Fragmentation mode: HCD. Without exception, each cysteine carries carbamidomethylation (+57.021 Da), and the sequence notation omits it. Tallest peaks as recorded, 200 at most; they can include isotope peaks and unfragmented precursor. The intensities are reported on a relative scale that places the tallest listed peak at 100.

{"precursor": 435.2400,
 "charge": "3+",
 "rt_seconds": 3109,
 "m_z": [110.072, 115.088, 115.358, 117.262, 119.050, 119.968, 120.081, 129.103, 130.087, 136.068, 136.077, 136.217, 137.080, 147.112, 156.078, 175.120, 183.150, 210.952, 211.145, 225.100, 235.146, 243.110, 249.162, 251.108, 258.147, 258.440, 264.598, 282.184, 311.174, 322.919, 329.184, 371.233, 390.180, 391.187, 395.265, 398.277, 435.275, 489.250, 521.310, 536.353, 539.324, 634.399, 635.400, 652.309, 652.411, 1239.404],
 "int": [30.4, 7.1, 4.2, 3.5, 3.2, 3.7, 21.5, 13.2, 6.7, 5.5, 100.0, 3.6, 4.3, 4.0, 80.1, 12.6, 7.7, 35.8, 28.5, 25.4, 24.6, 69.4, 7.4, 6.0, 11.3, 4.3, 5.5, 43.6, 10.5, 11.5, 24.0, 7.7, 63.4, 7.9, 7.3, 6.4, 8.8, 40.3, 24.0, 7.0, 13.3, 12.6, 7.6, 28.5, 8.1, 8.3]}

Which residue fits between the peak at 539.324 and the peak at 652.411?
Between the peaks lies a gap of 113.087, matching leucine or isoleucine (L/I), for which the residue mass is 113.084.

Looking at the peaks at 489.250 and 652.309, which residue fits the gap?
Spacing 163.059 -> tyrosine (Y), residue mass 163.063.

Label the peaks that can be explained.
  110.072 H immonium
  120.081 F immonium
  136.077 Y immonium
  137.080 Y immonium iso1
  156.078 y1
  183.150 int PL-CO
  211.145 int PL
  225.100 y2-H2O
  243.110 y2
  258.147 b2
  282.184 int PLA
  390.180 y3
  391.187 y3 iso1
  395.265 int PLAL
  489.250 y4
  521.310 b5-H2O
  539.324 b5
  634.399 b6-H2O
  635.400 b6-H2O iso1
  652.309 y5
  652.411 b6

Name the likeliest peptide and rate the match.
EKPLALYVFSH 90%

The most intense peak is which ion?
m/z 136.077 is identified as Y immonium, representing the immonium ion of tyrosine.

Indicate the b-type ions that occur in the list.
b2, b5 and b6.